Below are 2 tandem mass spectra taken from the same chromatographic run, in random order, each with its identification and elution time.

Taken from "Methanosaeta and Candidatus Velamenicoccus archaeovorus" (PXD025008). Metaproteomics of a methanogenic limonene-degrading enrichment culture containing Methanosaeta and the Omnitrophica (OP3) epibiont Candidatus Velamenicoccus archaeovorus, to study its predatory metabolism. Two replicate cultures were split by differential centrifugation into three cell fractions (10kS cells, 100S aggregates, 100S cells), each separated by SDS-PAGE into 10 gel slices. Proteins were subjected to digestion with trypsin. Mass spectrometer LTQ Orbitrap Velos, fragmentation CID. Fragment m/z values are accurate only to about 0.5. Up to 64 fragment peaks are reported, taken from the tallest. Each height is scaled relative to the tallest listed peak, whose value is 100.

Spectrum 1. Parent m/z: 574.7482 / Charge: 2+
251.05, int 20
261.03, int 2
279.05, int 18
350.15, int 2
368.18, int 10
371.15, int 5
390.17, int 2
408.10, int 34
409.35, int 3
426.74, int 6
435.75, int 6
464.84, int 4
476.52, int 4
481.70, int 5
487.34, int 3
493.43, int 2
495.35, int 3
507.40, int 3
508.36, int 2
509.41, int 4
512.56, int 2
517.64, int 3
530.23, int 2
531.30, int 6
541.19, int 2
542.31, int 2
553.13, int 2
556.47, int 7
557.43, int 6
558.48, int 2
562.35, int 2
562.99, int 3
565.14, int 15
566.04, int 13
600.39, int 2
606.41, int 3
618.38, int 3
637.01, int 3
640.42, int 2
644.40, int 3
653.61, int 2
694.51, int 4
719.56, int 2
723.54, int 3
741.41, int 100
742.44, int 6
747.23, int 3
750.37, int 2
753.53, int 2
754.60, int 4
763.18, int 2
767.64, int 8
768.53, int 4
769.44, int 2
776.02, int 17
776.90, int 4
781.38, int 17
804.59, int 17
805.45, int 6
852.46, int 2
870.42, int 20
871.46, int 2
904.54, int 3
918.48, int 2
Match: DYEPLYHPD
Probability: 99%
Annotated peaks: [(251.05, "a2+"), (279.05, "b2+"), (368.18, "y3+"), (390.17, "b3-H2O+"), (408.10, "b3+"), (435.75, "y7++"), (531.30, "y4+"), (618.38, "b5+"), (644.40, "y5+"), (741.41, "y6+"), (742.44, "y6+ isotope"), (781.38, "b6+"), (852.46, "y7-H2O+"), (870.42, "y7+"), (871.46, "y7+ isotope"), (918.48, "b7+")]
Retention time: 40.1 min

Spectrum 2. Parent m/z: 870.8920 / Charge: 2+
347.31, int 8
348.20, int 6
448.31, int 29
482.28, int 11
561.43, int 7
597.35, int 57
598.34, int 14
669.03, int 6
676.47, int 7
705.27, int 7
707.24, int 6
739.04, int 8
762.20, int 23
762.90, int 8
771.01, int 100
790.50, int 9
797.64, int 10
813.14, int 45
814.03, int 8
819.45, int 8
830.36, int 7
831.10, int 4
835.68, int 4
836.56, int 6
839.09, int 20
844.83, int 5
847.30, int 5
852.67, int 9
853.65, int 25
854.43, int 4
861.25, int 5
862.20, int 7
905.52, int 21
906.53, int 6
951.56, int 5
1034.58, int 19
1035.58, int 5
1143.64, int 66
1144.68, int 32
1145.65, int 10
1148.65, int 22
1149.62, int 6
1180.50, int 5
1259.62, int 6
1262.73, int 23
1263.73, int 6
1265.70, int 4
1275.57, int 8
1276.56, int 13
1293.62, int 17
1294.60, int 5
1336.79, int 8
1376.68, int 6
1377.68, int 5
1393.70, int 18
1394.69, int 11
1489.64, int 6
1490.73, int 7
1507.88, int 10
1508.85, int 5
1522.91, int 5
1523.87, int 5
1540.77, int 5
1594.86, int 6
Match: SIM[+15.9949]MNNEDNDITLSK
Probability: 85%
Other contenders: SIMM[+15.9949]NNEDNDITLSK, probability 15%
Annotated peaks, taking the likeliest candidate: [(347.31, "y3+"), (348.20, "b3+"), (448.31, "y4+"), (561.43, "y5+"), (676.47, "y6+"), (707.24, "b6+"), (771.01, "y13++"), (790.50, "y7+"), (819.45, "b7-NH3+"), (836.56, "b7+"), (862.20, "p-H2O++"), (905.52, "y8+"), (906.53, "y8+ isotope"), (951.56, "b8+"), (1034.58, "y9+"), (1035.58, "y9+ isotope"), (1148.65, "y10+"), (1149.62, "y10+ isotope"), (1180.50, "b10+"), (1262.73, "y11+"), (1263.73, "y11+ isotope"), (1275.57, "b11-H2O+"), (1276.56, "b11-NH3+"), (1293.62, "b11+"), (1294.60, "b11+ isotope"), (1393.70, "y12+"), (1394.69, "b12+"), (1489.64, "b13-H2O+"), (1490.73, "b13-NH3+"), (1507.88, "b13+"), (1508.85, "b13+ isotope"), (1540.77, "y13+"), (1594.86, "b14+")]
Retention time: 38.1 min